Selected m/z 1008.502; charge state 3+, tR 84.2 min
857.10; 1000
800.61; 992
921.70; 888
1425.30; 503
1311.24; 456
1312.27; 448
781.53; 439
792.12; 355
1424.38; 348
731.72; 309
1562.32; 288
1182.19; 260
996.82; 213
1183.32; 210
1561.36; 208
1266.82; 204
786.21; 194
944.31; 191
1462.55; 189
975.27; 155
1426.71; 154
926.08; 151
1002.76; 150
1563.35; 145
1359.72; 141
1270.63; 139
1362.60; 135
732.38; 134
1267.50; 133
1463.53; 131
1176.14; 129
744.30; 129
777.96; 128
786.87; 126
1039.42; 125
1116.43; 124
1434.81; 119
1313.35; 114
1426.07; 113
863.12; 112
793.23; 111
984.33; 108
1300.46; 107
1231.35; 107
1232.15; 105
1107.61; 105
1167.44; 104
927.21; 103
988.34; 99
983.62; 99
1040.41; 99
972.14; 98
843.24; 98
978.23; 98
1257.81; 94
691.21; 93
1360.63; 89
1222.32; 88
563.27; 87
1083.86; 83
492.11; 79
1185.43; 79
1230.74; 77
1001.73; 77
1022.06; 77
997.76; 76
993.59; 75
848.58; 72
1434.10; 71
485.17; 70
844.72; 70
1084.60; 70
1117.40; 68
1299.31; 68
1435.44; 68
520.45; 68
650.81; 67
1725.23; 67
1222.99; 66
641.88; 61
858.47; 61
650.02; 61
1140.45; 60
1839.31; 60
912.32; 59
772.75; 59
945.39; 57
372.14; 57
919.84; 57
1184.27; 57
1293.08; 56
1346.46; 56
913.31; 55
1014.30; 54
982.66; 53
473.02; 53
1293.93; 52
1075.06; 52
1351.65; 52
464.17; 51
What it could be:
1) [TMT6plex]-AALTSALSIQNYHLEC[Carbamidomethyl]TETQAWMR	high
Modified residues: a TMT 6/10/11-plex tag on the N-terminus and carbamidomethylation on C16
Molecular formula: C128[13C]4H208N35[15N]O41S2
Calculated monoisotopic mass: 3022.4844 Da
Intensity explained: 61%
Measured neutral mass: 3022.484 Da
Residues the ladder does not order: A1-A2, T4-S5, T17-E18
Fragment assignments: 372.14 = b2 | 485.17 = b3 | 492.11 = y3 | 563.27 = y4 | 691.21 = y5 | 731.72 = b12++ | 744.30 = b6 | 781.53 = y12++ | 792.12 = y6 | 793.23 = y6 isotope | 800.61 = b13++ | 857.10 = b14++ or b7 | 863.12 = y13++ | 912.32 = b15-H2O++ | 919.84 = y14++ | 921.70 = b15++ | 944.31 = b8 | 945.39 = b8 isotope | 984.33 = y15++ | 1022.06 = y8 | 1039.42 = b9-H2O | 1083.86 = y17++ | 1116.43 = b18++ | 1140.45 = y18++ | 1176.14 = y19++ | 1182.19 = y9 | 1183.32 = y9 isotope | 1185.43 = b10 | 1231.35 = b20++ | 1266.82 = b21++ | 1311.24 = y10 | 1312.27 = y10 isotope | 1359.72 = b22++ | 1424.38 = y11 | 1425.30 = b23++ | 1462.55 = b12 | 1463.53 = b12 isotope | 1561.36 = y12

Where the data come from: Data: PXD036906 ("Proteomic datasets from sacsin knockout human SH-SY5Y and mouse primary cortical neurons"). Sample species: Mus musculus. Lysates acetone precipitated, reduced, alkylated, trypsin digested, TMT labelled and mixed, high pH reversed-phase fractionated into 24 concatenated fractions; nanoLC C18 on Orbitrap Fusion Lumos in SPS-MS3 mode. Enzyme used for proteolysis: trypsin. Peptides were fragmented with CID. Fragments were measured at unit resolution, so match them within 0.5 m/z.